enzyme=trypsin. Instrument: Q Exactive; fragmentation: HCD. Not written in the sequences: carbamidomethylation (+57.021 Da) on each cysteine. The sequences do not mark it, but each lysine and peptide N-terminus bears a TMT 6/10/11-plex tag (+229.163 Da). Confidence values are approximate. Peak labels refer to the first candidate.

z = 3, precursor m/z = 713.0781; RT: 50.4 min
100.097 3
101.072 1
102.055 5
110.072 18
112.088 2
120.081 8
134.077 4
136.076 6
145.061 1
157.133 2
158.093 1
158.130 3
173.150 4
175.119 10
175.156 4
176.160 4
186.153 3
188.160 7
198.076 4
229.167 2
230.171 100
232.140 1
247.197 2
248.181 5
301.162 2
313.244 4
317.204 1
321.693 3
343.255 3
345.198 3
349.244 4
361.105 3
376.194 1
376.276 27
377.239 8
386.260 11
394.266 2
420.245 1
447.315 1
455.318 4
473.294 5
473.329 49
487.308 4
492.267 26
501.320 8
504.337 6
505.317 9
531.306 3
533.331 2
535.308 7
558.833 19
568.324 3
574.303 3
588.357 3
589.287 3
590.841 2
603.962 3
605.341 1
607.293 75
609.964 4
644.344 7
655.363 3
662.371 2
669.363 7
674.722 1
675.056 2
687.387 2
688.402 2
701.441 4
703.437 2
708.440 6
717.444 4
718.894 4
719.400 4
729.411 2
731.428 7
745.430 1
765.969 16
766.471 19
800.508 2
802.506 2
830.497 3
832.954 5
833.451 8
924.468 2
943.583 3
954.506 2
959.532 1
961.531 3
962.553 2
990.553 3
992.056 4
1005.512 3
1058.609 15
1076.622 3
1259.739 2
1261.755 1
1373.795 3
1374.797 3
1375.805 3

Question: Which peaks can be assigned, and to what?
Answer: 473.329 [y2 +KP]; 588.357 [y3 +D]; 701.441 [y4 +I]; 800.508 [y5 +V]; 1076.622 [y7 +FE]; 717.444 [y8 2+ +K]; 765.969 [y9 2+ +P]; 377.239 [b1 +F]; 492.267 [b2 +D]; 607.293 [b3 +D]; 531.306 [b5 2+ +PK]; 669.363 [b7 2+ +FE]; 718.894 [b8 2+ +V]; 832.954 [b10 2+ +ID]; 455.318 [y2-H2O]; 1058.609 [y7-H2O]; 708.440 [y8-H2O 2+]; 589.287 [b3-H2O]; 349.244 [a1]; 731.428 [PKFE internal]; 830.497 [PKFEV internal]; 943.583 [PKFEVI internal]; 102.055 [immonium E]; 120.081 [immonium F]; 230.171 [tag ion]; 719.400 [b8 2+ M+1]; 766.471 [y9 2+ M+1]; 833.451 [b10 2+ M+1]

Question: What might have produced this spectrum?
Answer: FDDPKFEVIDKP
Certainty: 99%

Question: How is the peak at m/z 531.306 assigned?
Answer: The peak at m/z 531.306 is the ion b5 2+, which here means the first 5 residues (FDDPK), charge 2+.

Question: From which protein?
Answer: ATP synthase peripheral stalk subunit F6, mitochondrial (Atp5pf, P97450), residues 95 to 106.